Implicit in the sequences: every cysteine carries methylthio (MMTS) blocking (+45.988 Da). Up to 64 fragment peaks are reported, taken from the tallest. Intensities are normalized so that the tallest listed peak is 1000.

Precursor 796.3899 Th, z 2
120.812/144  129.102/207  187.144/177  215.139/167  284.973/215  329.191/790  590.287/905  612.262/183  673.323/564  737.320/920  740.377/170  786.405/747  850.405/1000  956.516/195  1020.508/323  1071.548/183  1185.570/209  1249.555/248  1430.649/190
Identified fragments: 329.191 y3 +PGR | 590.287 y6 +SSS | 737.320 y7 +M(ox) | 850.405 y8 +I | 1020.508 y10 +GI | 215.139 b2 +LT | 673.323 y7-CH4SO | 786.405 y8-CH4SO | 956.516 y10-CH4SO | 612.262 b6-NH3 | 187.144 a2
Candidates, best first:
1. LTQDNGIIM(ox)SSSPGR	90%
Modifications: oxidation on M9 | From protein: Phosphate system positive regulatory protein PHO81 (PHO81, P17442) | Location: 727-741 | Order taken from the database: L1-T2, Q3-N5, G6-I7, P13-R15

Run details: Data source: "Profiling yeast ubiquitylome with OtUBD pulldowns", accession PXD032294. Organism of origin: Saccharomyces cerevisiae. The enzyme used for digestion was trypsin. For these measurements the instrument was Q Exactive.